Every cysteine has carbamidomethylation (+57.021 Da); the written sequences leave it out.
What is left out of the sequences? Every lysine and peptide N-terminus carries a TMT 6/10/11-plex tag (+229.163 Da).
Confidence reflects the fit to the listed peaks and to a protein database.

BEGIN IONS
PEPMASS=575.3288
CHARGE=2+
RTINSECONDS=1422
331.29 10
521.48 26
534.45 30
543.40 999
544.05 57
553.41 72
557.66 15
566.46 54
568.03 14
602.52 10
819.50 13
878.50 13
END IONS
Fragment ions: 331.29 = b1 +T, 878.50 = b6, 566.46 = precursor-H2O++
Top candidate: TTVVM[Oxidation]TPR
Certainty: 0.90
Modifications: oxidation on M5 | Calculated monoisotopic mass: 1148.6426 Da | Mass error: +0.4 ppm | Matched intensity: 6% | Neutral mass: 1148.643 Da

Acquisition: Organism(s): Mus musculus. Cross-sectional aging study of hearts from genetically diverse Diversity Outbred mice at 6, 12 and 18 months of age, combining transcriptome and TMT proteome data to find age-related changes and genetic loci modulating them. Ten mice of mixed age and sex were labelled per TMT 10-plex batch, and each batch was fractionated. Digest: trypsin. Tandem mass spectra were obtained on Orbitrap Fusion by means of CID fragmentation. Fragments were measured at unit resolution, so match them within 0.5 m/z.